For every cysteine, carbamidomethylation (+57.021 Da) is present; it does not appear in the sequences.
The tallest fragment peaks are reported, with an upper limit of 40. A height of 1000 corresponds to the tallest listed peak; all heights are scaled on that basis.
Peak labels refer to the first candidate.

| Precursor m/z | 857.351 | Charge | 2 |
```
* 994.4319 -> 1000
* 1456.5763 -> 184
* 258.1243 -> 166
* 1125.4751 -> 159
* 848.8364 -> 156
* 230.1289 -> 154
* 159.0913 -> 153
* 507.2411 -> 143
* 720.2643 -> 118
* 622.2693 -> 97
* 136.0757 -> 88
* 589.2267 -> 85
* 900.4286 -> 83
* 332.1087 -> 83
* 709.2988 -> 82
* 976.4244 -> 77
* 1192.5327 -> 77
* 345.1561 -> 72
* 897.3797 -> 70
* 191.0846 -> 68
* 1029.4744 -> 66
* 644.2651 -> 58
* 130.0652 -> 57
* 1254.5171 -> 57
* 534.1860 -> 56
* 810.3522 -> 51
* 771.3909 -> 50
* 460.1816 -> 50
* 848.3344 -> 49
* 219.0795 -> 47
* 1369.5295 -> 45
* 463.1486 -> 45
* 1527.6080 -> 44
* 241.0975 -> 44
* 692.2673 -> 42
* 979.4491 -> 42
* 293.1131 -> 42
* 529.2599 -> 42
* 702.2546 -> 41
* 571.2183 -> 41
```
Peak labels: imm W at 159.0913, a_2 at 230.1289, b_2 at 258.1243, int(SDE) at 332.1087, b_3 at 345.1561, b_4 at 460.1816, int(SDEM) at 463.1486, y_5 at 507.2411, b_5-H2O at 571.2183, b_5 at 589.2267, y_6 at 622.2693, y_7-NH3 at 692.2673, b_6-H2O at 702.2546, y_7 at 709.2988, b_6 at 720.2643, y_8 at 810.3522, parent-H2O^2+ at 848.3344, parent-NH3^2+ at 848.8364, y_9 at 897.3797, y_10-H2O at 976.4244, y_10 at 994.4319, y_11 at 1125.4751, y_12 at 1254.5171, y_13 at 1369.5295, y_14 at 1456.5763, y_15 at 1527.6080
ID: WASDEMPSTSN[Deamidated]GESSK 0.99
Modified residues: deamidation on N11
Theoretical neutral mass: 1712.6836 Da
Stretches of unproven order: G12-K16

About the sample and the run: Sample organism: Homo sapiens. The sample: material: prostate tissue, FFPE radical prostatectomy; extract: whole cell protein extract, FASP digest; method: super-SILAC spike-in, SAX fractionation, Q Exactive. The protein sample was treated with trypsin for digestion. MS/MS fragmentation: HCD.